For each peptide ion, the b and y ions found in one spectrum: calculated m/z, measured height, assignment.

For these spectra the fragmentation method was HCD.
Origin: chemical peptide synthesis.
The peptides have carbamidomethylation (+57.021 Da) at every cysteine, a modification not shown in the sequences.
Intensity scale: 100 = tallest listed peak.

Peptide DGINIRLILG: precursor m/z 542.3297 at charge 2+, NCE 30
173.056 5 b2
189.123 65 y2
286.140 13 b3
302.207 1 y3
335.188 10 b6^2
391.730 14 b7^2
400.183 7 b4
448.272 6 b8^2
513.267 2 b5
571.393 24 y5
669.368 18 b6
684.477 19 y6
782.452 57 b7
798.520 93 y7
895.536 100 b8
911.604 2 y8

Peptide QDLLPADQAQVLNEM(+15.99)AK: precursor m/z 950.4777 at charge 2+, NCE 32
147.113 1 y1
218.150 2 y2
244.093 49 b2
357.177 100 b3
365.185 5 y3
470.261 10 b4
494.228 4 y4
608.271 10 y5
715.851 20 y13^2
721.355 14 y6
772.393 3 y14^2
820.423 8 y7
948.482 7 y8
1019.519 7 y9
1147.578 4 y10
1262.604 6 y11
1333.642 4 y12
1430.694 51 y13
1543.778 3 y14

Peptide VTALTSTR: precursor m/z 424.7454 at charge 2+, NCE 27
175.119 3 y1
201.123 27 b2
272.160 6 b3
276.167 1 y2
289.169 2 y5^2
363.199 8 y3
375.211 3 y7^2
385.245 1 b4
464.246 42 y4
577.330 35 y5
648.367 100 y6
749.415 33 y7

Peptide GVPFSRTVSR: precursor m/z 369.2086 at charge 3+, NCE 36
157.097 10 b2
175.119 50 y1
262.151 7 y2
353.204 29 y6^2
361.219 6 y3
426.738 100 y7^2
462.267 22 y4
466.253 5 b9^2
475.264 42 y8^2
488.250 2 b5

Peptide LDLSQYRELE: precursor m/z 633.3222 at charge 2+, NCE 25
148.060 41 y1
229.118 74 b2
261.145 16 y2
342.202 27 b3
390.187 2 y3
419.209 5 y6^2
429.234 15 b4
462.725 6 y7^2
503.254 32 b8^2
519.267 37 y8^2
546.288 48 y4
557.293 10 b5
559.796 18 b9^2
709.352 55 y5
720.356 4 b6
837.410 45 y6
876.457 11 b7
924.442 100 y7
1005.500 29 b8
1037.526 44 y8
1118.584 18 b9
1152.553 27 y9

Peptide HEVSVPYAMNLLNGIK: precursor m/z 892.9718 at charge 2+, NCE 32
147.113 5 y1
260.197 2 y2
267.109 100 b2
317.218 7 y3
366.177 42 b3
431.261 15 y4
442.219 2 b8^2
453.209 28 b4
507.739 1 b9^2
544.345 13 y5
552.278 23 b5
617.337 2 y11^2
621.303 3 b11^2
657.429 7 y6
771.472 8 y7
812.394 1 b7
883.431 6 b8
902.513 8 y8
973.550 9 y9
1014.471 2 b9
1128.514 4 b10
1136.613 4 y10
1233.666 89 y11
1241.598 3 b11
1332.734 6 y12
1354.682 1 b12
1419.766 15 y13
1518.835 14 y14
1647.877 4 y15

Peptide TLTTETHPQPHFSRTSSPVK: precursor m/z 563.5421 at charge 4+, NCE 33
147.113 36 y1
215.139 46 b2
316.187 3 b3
343.234 8 y3
430.266 1 y4
489.928 10 y13^3
535.615 6 y14^3
546.277 1 b5
569.297 11 y15^3
573.307 10 y10^2
612.311 10 y16^3
621.833 62 y11^2
645.994 26 y17^3
647.325 5 b6
679.676 87 y18^3
685.862 4 y12^2
717.371 10 y19^3
734.389 100 y13^2
802.918 18 y14^2
853.442 15 y15^2
861.479 4 y8
881.436 4 b8
917.963 14 y16^2
1008.547 9 y9
1145.606 1 y10
1242.659 14 y11

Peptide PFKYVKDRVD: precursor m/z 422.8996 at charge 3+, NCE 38
134.045 3 y1
233.113 2 y2
245.128 11 b2
316.672 4 y5^2
373.223 9 b3
389.214 39 y3
447.738 4 y7^2
504.241 50 y4
511.785 9 y8^2
536.287 9 b4
585.319 5 y9^2
632.336 100 y5
635.355 3 b5
731.405 63 y6
894.468 85 y7
1022.563 5 y8

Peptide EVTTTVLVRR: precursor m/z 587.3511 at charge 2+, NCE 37
175.119 100 y1
229.118 50 b2
321.724 7 y5^2
330.166 12 b3
331.220 7 y2
372.248 13 y6^2
422.772 22 y7^2
430.288 12 y3
431.214 2 b4
473.296 66 y8^2
522.830 44 y9^2
532.261 3 b5
543.373 28 y4
631.330 2 b6
642.441 25 y5
743.489 25 y6
844.536 24 y7
945.584 31 y8
999.583 17 b9